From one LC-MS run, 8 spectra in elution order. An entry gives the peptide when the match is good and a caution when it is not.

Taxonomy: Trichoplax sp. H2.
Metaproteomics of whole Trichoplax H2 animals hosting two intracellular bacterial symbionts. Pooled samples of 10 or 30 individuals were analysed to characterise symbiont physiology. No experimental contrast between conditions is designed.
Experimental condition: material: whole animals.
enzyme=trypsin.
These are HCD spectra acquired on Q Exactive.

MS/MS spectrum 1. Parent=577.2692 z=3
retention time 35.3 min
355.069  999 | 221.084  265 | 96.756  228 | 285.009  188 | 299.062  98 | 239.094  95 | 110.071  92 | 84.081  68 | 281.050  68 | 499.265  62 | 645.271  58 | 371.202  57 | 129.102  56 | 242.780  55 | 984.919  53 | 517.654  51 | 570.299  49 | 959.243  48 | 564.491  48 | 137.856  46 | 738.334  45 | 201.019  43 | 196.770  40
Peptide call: EVQRGDDM(ox)VNAGASHK (0.60); something unlisted (0.40)
Fragment ions:
355.069  999 ? | 221.084  265 ? | 96.756  228 ? | 285.009  188 ? | 299.062  98 ? | 239.094  95 ? | 110.071  92 immonium H | 84.081  68 immonium K-NH3 | 281.050  68 ? | 499.265  62 y5 | 645.271  58 ? | 371.202  57 y3 | 129.102  56 y1-H2O | 242.780  55 ? | 984.919  53 ? | 517.654  51 ? | 570.299  49 b5 | 959.243  48 ? | 564.491  48 ? | 137.856  46 ? | 738.334  45 ? | 201.019  43 ? | 196.770  40 ?

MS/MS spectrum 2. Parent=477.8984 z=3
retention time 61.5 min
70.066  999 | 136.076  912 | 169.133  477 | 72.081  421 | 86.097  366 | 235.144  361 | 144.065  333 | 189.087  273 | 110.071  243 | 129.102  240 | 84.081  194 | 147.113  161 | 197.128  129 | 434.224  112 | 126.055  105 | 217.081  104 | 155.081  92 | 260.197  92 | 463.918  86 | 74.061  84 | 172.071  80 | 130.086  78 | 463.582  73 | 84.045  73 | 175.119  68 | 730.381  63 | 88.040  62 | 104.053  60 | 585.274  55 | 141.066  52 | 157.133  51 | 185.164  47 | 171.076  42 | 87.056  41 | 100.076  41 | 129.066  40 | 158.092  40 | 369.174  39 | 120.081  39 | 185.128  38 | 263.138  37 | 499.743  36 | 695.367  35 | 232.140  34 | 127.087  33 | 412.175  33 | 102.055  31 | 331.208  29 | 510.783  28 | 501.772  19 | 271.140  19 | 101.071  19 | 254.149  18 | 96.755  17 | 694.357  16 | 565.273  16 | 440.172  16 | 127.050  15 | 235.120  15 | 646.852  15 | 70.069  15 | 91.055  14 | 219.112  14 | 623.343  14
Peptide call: YVGNMHGNEVVGR (0.99)
Calculated monoisotopic mass: 1430.6725 Da
Bonds covered: 7 of 12
Order not shown by the fragments: Y1-V2, G3-N4, G7-V10
Fragment ions:
70.066  999 ? | 136.076  912 immonium Y | 169.133  477 ? | 72.081  421 immonium V | 86.097  366 ? | 235.144  361 a2 | 144.065  333 ? | 189.087  273 ? | 110.071  243 immonium H | 129.102  240 ? | 84.081  194 ? | 147.113  161 ? | 197.128  129 ? | 434.224  112 y8 2+ | 126.055  105 ? | 217.081  104 ? | 155.081  92 ? | 260.197  92 ? | 463.918  86 ? | 74.061  84 ? | 172.071  80 ? | 130.086  78 ? | 463.582  73 ? | 84.045  73 immonium E-H2O | 175.119  68 y1 | 730.381  63 y7 | 88.040  62 ? | 104.053  60 immonium M | 585.274  55 y11 2+ | 141.066  52 ? | 157.133  51 ? | 185.164  47 ? | 171.076  42 ? | 87.056  41 immonium N | 100.076  41 ? | 129.066  40 ? | 158.092  40 y1-NH3 | 369.174  39 ? | 120.081  39 ? | 185.128  38 ? | 263.138  37 b2 | 499.743  36 y9 2+ | 695.367  35 ? | 232.140  34 y2 | 127.087  33 ? | 412.175  33 ? | 102.055  31 immonium E | 331.208  29 y3 | 510.783  28 ? | 501.772  19 ? | 271.140  19 VGN internal | 101.071  19 ? | 254.149  18 ? | 96.755  17 ? | 694.357  16 ? | 565.273  16 ? | 440.172  16 GNMH internal | 127.050  15 ? | 235.120  15 ? | 646.852  15 ? | 70.069  15 ? | 91.055  14 ? | 219.112  14 ? | 623.343  14 ?

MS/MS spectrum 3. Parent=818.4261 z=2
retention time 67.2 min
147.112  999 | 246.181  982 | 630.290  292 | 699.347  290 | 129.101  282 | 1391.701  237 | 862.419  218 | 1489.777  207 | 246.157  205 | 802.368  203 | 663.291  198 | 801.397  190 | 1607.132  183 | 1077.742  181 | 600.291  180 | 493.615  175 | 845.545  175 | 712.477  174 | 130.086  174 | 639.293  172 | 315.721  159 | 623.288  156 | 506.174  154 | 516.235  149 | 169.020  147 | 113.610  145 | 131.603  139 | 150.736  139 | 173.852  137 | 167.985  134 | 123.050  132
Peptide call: SRNNQVYGEQTIVK (0.90)
Calculated monoisotopic mass: 1634.8376 Da
Bonds covered: 6 of 13
Order not shown by the fragments: S1-Q5, G8-T11
Fragment ions:
147.112  999 y1 | 246.181  982 y2 | 630.290  292 b11-H2O 2+ | 699.347  290 b6 | 129.101  282 y1-H2O | 1391.701  237 ? | 862.419  218 b7 | 1489.777  207 ? | 246.157  205 ? | 802.368  203 ? | 663.291  198 ? | 801.397  190 ? | 1607.132  183 ? | 1077.742  181 ? | 600.291  180 b5 | 493.615  175 ? | 845.545  175 ? | 712.477  174 ? | 130.086  174 y1-NH3 | 639.293  172 b11 2+ | 315.721  159 ? | 623.288  156 ? | 506.174  154 ? | 516.235  149 b9-NH3 2+ | 169.020  147 ? | 113.610  145 ? | 131.603  139 ? | 150.736  139 ? | 173.852  137 ? | 167.985  134 ? | 123.050  132 ?

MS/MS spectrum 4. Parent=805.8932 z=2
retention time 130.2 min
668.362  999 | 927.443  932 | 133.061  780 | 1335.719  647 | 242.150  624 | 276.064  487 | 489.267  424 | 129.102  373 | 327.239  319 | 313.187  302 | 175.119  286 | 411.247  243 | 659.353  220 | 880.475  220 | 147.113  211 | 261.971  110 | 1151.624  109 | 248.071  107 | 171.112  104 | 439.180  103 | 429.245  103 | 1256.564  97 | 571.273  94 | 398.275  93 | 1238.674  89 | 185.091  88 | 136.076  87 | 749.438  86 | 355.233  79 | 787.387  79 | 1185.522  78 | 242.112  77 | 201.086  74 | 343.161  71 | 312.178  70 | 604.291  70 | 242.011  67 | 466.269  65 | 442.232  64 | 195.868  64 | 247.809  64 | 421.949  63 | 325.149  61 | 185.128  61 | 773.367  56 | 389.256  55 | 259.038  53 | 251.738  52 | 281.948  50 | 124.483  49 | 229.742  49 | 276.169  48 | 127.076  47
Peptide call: DC(cam)PSGTLTVEEFKK (0.90)
Calculated monoisotopic mass: 1609.7658 Da
Bonds covered: 5 of 13
Order not shown by the fragments: D1-C2, G5-L7, T8-K13
Fragment ions:
668.362  999 y12 2+ | 927.443  932 ? | 133.061  780 ? | 1335.719  647 y12 | 242.150  624 ? | 276.064  487 b2 | 489.267  424 ? | 129.102  373 y1-H2O | 327.239  319 ? | 313.187  302 ? | 175.119  286 ? | 411.247  243 ? | 659.353  220 y12-H2O 2+ | 880.475  220 y7 | 147.113  211 y1 | 261.971  110 ? | 1151.624  109 y10 | 248.071  107 a2 | 171.112  104 ? | 439.180  103 ? | 429.245  103 ? | 1256.564  97 ? | 571.273  94 ? | 398.275  93 ? | 1238.674  89 y11 | 185.091  88 ? | 136.076  87 ? | 749.438  86 ? | 355.233  79 ? | 787.387  79 ? | 1185.522  78 ? | 242.112  77 PSG internal | 201.086  74 ? | 343.161  71 PSGT internal | 312.178  70 ? | 604.291  70 ? | 242.011  67 ? | 466.269  65 ? | 442.232  64 ? | 195.868  64 ? | 247.809  64 ? | 421.949  63 ? | 325.149  61 ? | 185.128  61 ? | 773.367  56 ? | 389.256  55 ? | 259.038  53 ? | 251.738  52 ? | 281.948  50 ? | 124.483  49 ? | 229.742  49 ? | 276.169  48 ? | 127.076  47 ?

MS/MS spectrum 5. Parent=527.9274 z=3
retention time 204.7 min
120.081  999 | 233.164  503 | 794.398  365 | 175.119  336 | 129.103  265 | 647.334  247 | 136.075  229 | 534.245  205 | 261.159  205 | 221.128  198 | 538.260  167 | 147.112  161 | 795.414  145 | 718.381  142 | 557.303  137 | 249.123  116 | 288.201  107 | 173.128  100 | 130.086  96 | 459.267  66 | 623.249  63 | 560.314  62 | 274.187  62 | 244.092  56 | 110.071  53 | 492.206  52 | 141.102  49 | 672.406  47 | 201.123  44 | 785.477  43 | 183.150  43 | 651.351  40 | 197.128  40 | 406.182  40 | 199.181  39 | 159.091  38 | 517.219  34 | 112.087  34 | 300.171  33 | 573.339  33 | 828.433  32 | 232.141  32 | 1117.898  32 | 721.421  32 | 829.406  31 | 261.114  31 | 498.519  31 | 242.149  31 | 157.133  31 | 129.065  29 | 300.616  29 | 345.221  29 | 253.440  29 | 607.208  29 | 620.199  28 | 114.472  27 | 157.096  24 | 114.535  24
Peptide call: TFDQMLQASTNAVR (0.99)
Calculated monoisotopic mass: 1580.7617 Da
Bonds covered: 9 of 13
Order not shown by the fragments: T1-F2, D3-Q4, L6-Q7, A8-S9
Fragment ions:
120.081  999 immonium F | 233.164  503 ? | 794.398  365 ? | 175.119  336 y1 | 129.103  265 ? | 647.334  247 ? | 136.075  229 ? | 534.245  205 ? | 261.159  205 ? | 221.128  198 a2 | 538.260  167 ? | 147.112  161 ? | 795.414  145 ? | 718.381  142 y7 | 557.303  137 ? | 249.123  116 b2 | 288.201  107 ? | 173.128  100 ? | 130.086  96 ? | 459.267  66 y4 | 623.249  63 b5 | 560.314  62 y5 | 274.187  62 y2 | 244.092  56 ? | 110.071  53 ? | 492.206  52 b4 | 141.102  49 ? | 672.406  47 ? | 201.123  44 ? | 785.477  43 ? | 183.150  43 ? | 651.351  40 ? | 197.128  40 ? | 406.182  40 ? | 199.181  39 ? | 159.091  38 ? | 517.219  34 ? | 112.087  34 immonium R-NH3 | 300.171  33 ? | 573.339  33 ? | 828.433  32 y8-H2O | 232.141  32 ? | 1117.898  32 ? | 721.421  32 ? | 829.406  31 ? | 261.114  31 ? | 498.519  31 ? | 242.149  31 ? | 157.133  31 ? | 129.065  29 ? | 300.616  29 ? | 345.221  29 y3 | 253.440  29 ? | 607.208  29 ? | 620.199  28 ? | 114.472  27 ? | 157.096  24 ? | 114.535  24 ?

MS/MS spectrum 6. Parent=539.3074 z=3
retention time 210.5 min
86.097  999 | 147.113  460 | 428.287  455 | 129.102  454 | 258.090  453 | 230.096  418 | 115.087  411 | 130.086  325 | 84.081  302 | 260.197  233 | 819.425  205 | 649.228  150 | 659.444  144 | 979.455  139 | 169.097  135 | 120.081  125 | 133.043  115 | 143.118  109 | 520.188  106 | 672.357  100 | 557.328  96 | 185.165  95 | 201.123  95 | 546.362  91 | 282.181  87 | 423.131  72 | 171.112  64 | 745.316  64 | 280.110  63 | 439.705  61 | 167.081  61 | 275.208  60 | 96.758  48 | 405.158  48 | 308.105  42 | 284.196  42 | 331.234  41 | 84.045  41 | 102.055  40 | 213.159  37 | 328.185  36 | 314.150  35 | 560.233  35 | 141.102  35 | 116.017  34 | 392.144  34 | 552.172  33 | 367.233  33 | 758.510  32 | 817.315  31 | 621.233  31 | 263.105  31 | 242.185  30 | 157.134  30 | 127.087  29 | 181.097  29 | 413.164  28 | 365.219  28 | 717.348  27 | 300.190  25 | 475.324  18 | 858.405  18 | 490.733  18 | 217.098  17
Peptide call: M(ox)PSAGIGDLVLATVKK (0.90)
Calculated monoisotopic mass: 1614.9015 Da
Bonds covered: 7 of 15
Order not shown by the fragments: M1-D8, T13-V14
Fragment ions:
86.097  999 immonium L/I | 147.113  460 y1 | 428.287  455 ? | 129.102  454 y1-H2O | 258.090  453 ? | 230.096  418 ? | 115.087  411 ? | 130.086  325 y1-NH3 | 84.081  302 immonium K-NH3 | 260.197  233 ? | 819.425  205 ? | 649.228  150 ? | 659.444  144 y6 | 979.455  139 ? | 169.097  135 ? | 120.081  125 ? | 133.043  115 ? | 143.118  109 ? | 520.188  106 ? | 672.357  100 ? | 557.328  96 ? | 185.165  95 ? | 201.123  95 ? | 546.362  91 y5 | 282.181  87 ? | 423.131  72 ? | 171.112  64 ? | 745.316  64 b8 | 280.110  63 ? | 439.705  61 ? | 167.081  61 ? | 275.208  60 y2 | 96.758  48 ? | 405.158  48 ? | 308.105  42 ? | 284.196  42 VLA internal | 331.234  41 ? | 84.045  41 ? | 102.055  40 ? | 213.159  37 ? | 328.185  36 DLV internal | 314.150  35 ? | 560.233  35 ? | 141.102  35 ? | 116.017  34 ? | 392.144  34 ? | 552.172  33 ? | 367.233  33 ? | 758.510  32 y7 | 817.315  31 ? | 621.233  31 ? | 263.105  31 ? | 242.185  30 ? | 157.134  30 ? | 127.087  29 ? | 181.097  29 b2-CH4SO | 413.164  28 ? | 365.219  28 ? | 717.348  27 ? | 300.190  25 ? | 475.324  18 y4 | 858.405  18 b9 | 490.733  18 ? | 217.098  17 a2

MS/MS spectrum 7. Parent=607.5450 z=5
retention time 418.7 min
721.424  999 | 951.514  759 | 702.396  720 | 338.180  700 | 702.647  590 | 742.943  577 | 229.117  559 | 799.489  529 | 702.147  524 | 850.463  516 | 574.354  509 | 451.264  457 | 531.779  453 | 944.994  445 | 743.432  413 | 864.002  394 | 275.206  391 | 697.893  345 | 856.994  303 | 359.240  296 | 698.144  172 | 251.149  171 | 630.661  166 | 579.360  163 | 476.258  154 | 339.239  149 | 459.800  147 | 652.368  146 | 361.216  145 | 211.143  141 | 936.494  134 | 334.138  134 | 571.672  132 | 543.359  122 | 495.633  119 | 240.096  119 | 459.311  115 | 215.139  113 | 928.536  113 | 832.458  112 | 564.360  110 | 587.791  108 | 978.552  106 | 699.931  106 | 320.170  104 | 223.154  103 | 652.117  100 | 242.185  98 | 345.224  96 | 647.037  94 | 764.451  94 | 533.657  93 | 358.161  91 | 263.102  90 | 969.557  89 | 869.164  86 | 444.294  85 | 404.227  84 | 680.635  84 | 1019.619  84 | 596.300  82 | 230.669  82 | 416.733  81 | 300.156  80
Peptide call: DISIHLKPLKPLLEDLEQTEFDAIKK (0.90)
Calculated monoisotopic mass: 3032.6798 Da
Bonds covered: 11 of 25
Order not shown by the fragments: D1-I2, S3-I4, H5-K10, P11-E14, L16-E17, D22-I24
Fragment ions:
721.424  999 y6 | 951.514  759 y8 | 702.396  720 ? | 338.180  700 SIH internal | 702.647  590 ? | 742.943  577 ? | 229.117  559 b2 | 799.489  529 b14 2+ | 702.147  524 ? | 850.463  516 y7 | 574.354  509 y5 | 451.264  457 ISIH internal | 531.779  453 y9-NH3 2+ | 944.994  445 y16 2+ | 743.432  413 ? | 864.002  394 ? | 275.206  391 y2 | 697.893  345 ? | 856.994  303 b15 2+ | 359.240  296 ? | 698.144  172 ? | 251.149  171 IH internal | 630.661  166 ? | 579.360  163 ? | 476.258  154 y8 2+ | 339.239  149 LKP internal | 459.800  147 ? | 652.368  146 b17 3+ | 361.216  145 y6 2+ | 211.143  141 PL internal | 936.494  134 y16-NH3 2+ | 334.138  134 FDA internal | 571.672  132 b15 3+ | 543.359  122 ? | 495.633  119 ? | 240.096  119 ? | 459.311  115 ? | 215.139  113 ? | 928.536  113 ? | 832.458  112 y7-H2O | 564.360  110 ? | 587.791  108 ? | 978.552  106 ? | 699.931  106 ? | 320.170  104 SIH-H2O internal | 223.154  103 IH-CO internal | 652.117  100 ? | 242.185  98 LK internal | 345.224  96 ? | 647.037  94 ? | 764.451  94 ? | 533.657  93 ? | 358.161  91 LED internal | 263.102  90 FD internal | 969.557  89 b17-NH3 2+ | 869.164  86 y22 3+ | 444.294  85 ? | 404.227  84 ? | 680.635  84 ? | 1019.619  84 ? | 596.300  82 y10-NH3 2+ | 230.669  82 ? | 416.733  81 y7-H2O 2+ | 300.156  80 DAI internal

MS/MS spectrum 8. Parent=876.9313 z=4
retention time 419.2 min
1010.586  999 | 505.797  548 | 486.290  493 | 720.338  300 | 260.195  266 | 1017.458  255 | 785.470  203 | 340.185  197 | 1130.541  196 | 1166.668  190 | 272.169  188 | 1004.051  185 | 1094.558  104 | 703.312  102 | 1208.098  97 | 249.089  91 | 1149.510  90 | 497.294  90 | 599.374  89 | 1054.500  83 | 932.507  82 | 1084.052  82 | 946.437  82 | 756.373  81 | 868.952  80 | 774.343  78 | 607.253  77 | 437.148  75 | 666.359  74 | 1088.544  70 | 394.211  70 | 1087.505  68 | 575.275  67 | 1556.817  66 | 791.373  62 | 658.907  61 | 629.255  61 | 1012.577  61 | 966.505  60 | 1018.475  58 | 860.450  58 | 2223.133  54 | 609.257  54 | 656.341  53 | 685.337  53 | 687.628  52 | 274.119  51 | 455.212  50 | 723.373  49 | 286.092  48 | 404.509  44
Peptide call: TM(ox)LMNIATQEWDPELC(cam)EFLGVPQSVLPEIK (0.75); TMLM(ox)NIATQEWDPELC(cam)EFLGVPQSVLPEIK (0.10)
Too few site-determining ions to place the modification firmly.
Fragment ions (top candidate):
1010.586  999 y9 | 505.797  548 y9 2+ | 486.290  493 y4 | 720.338  300 b6 | 260.195  266 y2 | 1017.458  255 ? | 785.470  203 y7 | 340.185  197 PEL internal | 1130.541  196 ? | 1166.668  190 y11 | 272.169  188 ? | 1004.051  185 ? | 1094.558  104 ? | 703.312  102 b6-NH3 | 1208.098  97 ? | 249.089  91 b2 | 1149.510  90 b10 | 497.294  90 ? | 599.374  89 y5 | 1054.500  83 ? | 932.507  82 ? | 1084.052  82 ? | 946.437  82 ? | 756.373  81 ? | 868.952  80 ? | 774.343  78 b7-NH3 | 607.253  77 b5 | 437.148  75 C(cam)EF internal | 666.359  74 ? | 1088.544  70 ? | 394.211  70 ? | 1087.505  68 ? | 575.275  67 ? | 1556.817  66 ? | 791.373  62 b7 | 658.907  61 ? | 629.255  61 PELC(cam)E internal | 1012.577  61 ? | 966.505  60 ? | 1018.475  58 ? | 860.450  58 ? | 2223.133  54 ? | 609.257  54 ? | 656.341  53 b6-CH4SO | 685.337  53 ? | 687.628  52 ? | 274.119  51 LC(cam) internal | 455.212  50 DPEL internal | 723.373  49 ? | 286.092  48 ? | 404.509  44 ?